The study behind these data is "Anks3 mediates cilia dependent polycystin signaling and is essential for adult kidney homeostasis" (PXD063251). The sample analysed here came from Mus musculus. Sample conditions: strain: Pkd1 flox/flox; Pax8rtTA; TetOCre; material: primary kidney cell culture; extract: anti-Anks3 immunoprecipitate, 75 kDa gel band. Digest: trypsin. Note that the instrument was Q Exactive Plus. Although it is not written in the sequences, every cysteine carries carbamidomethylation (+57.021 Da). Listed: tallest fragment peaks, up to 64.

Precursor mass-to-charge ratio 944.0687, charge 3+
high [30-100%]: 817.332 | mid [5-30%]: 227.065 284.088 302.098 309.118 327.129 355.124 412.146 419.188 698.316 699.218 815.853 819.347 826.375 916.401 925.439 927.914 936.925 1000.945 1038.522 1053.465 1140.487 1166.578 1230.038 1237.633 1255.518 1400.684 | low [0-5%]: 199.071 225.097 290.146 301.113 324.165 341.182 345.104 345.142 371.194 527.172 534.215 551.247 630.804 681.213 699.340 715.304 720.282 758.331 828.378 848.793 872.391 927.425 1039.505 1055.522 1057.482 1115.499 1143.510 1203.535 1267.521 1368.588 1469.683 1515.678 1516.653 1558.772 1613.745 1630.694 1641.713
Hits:
1. EDGAGDGDLEQIDFIDSHVPGEDEDR (prob. 0.99)
Theoretical neutral mass: 2829.1849 Da; Intensity explained: 66%; Backbone bonds with an ion: 17 of 25; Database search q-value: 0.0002; Measured neutral mass: 2829.184 Da; Residues the ladder does not order: E1-G3, A4-D6, G7-D8, E10-Q11, G21-E22, D25-R26
Ions assigned: internal-SH 225.097, b2-H2O 227.065, b3-H2O 284.088, y2 290.146, internal-DGAG 301.113, b3 302.098, internal-SHV 324.165, internal-GDGD 345.104, b4-H2O 355.124, internal-LEQ 371.194, b5-H2O 412.146, y3 419.188, b6-H2O 527.172, y4 534.215, b8-H2O 699.218, y6 720.282, y13 2+ 758.331, y14 2+ 815.853, y7 817.332, y15 2+ 872.391, y8 916.401, y16-H2O 2+ 927.425, y16-NH3 2+ 927.914, y17 2+ 1000.945, y9 1053.465, y18 2+ 1057.482, y10 1140.487, y20 2+ 1143.510, y11 1255.518, y12 1368.588, y13 1515.678, y14 1630.694